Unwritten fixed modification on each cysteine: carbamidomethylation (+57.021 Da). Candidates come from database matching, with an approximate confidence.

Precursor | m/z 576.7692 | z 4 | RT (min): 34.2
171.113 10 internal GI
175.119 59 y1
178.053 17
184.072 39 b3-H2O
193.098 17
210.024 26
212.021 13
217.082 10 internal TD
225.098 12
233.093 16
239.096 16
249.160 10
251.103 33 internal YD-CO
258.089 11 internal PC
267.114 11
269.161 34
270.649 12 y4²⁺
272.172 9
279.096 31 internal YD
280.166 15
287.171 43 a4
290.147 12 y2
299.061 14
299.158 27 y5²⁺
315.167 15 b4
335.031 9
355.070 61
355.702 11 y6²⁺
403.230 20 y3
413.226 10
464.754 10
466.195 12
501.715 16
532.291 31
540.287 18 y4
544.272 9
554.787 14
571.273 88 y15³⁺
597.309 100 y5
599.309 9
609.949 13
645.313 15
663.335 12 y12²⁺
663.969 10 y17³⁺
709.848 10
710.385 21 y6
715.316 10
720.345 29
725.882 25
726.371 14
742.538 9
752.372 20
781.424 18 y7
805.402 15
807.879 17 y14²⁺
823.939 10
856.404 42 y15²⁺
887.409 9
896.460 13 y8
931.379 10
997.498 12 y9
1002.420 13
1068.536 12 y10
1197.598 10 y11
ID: GSGIYDPCEKEATDAIGHLDR
How sure: 0.99
Modified residues: only the fixed ones
Elemental formula: C96H150N28O36S
Calculated mass: 2303.0488 Da
Matched intensity: 54%
Bonds covered: 15 of 20
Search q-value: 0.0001
From protein: Interleukin enhancer-binding factor 3 (ILF3, Q12906)
Location: 288-308
Taxon: Homo sapiens
Precursor neutral mass: 2303.048 Da
Residues the ladder does not order: G1-I4, Y5-D6, C8-E9

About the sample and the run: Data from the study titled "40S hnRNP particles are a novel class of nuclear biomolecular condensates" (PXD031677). Species sampled: Homo sapiens. Proteins were proteolysed with trypsin.